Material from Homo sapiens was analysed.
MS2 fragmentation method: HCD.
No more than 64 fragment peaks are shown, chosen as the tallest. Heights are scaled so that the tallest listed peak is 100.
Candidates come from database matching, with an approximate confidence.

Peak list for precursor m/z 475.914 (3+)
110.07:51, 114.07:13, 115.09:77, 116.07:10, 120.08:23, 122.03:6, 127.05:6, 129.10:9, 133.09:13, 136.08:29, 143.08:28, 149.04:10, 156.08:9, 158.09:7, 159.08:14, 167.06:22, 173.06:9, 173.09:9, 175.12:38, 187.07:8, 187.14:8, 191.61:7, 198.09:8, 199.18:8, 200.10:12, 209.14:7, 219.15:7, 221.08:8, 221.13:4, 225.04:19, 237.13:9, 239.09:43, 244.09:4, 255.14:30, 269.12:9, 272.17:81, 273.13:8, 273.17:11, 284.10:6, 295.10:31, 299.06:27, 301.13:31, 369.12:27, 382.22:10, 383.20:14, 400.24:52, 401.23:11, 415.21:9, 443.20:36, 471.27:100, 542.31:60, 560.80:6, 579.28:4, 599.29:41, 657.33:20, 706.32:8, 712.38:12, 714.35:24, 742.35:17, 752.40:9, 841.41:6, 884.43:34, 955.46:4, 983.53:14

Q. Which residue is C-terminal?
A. Arginine, R.

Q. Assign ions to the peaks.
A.
mz,ion
110.07,immonium H
115.09,a(1)
136.08,immonium Y
143.08,b(1)
158.09,y(1)-NH3
159.08,internal DA-CO
173.06,internal GD
175.12,y(1)
187.07,internal DA
200.10,internal AQ
209.14,internal HV-CO
237.13,internal HV
244.09,internal GDA
255.14,y(2)-NH3
272.17,y(2)
273.13,internal YH-CO
301.13,internal YH
382.22,y(3)-H2O
383.20,y(3)-NH3
400.24,y(3)
415.21,a(3)
443.20,b(3)
471.27,y(4)
542.31,y(5)
560.80,y(11)(2+)
599.29,b(5)
657.33,y(6)
712.38,b(6)
714.35,y(7)
884.43,b(8)
955.46,b(9)
983.53,y(10)

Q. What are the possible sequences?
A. [Carbamyl]-VYHVGLGDAAQPR [very high]

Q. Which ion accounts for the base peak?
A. m/z 471.27 is y(4): the last 4 residues (AQPR), charge 1+.

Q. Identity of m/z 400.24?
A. m/z 400.24 is assigned as y(3), that is, the last 3 residues (QPR), charge 1+.

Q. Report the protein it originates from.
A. Extracellular sulfatase Sulf-2 (SULF2, Q8IWU5), residues 548 to 560.